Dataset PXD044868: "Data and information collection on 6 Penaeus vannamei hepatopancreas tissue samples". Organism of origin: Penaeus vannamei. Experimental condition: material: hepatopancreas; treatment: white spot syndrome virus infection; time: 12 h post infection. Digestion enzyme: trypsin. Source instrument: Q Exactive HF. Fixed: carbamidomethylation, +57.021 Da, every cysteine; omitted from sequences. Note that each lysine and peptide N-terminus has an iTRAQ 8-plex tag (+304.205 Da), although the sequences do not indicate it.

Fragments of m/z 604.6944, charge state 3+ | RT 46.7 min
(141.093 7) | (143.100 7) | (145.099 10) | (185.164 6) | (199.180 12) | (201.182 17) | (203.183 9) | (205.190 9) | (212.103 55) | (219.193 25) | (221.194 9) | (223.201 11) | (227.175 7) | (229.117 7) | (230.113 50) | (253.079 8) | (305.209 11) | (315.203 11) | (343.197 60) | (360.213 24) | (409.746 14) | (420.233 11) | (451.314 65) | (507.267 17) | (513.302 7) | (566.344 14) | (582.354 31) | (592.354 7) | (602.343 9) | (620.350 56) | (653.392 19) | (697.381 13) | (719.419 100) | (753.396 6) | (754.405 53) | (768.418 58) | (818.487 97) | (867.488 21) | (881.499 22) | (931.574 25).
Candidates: {"DSIVVIIN[Deamidated]AMK": 0.99}
PTMs: deamidation on N8 | Calculated monoisotopic mass: 1811.0688 Da | Precursor mass error: -4.1 ppm | Bonds covered: 10 of 10 | From protein: Uncharacterized protein (C7M84_002121, A0A423TRU5) | Neutral mass: 1811.061 Da | Residues the ladder does not order: none
Peaks accounted for: 199.180 is internal II-CO; 227.175 is internal II; 229.117 is internal IN[Deamidated]; 305.209 is intact tag; 420.233 is b1+; 451.314 is y1+; 507.267 is b2+; 582.354 is y2+; 592.354 is a3+; 602.343 is b3-H2O+; 620.350 is b3+; 653.392 is y3+; 719.419 is b4+; 768.418 is y4+; 818.487 is b5+; 881.499 is y5+; 931.574 is b6+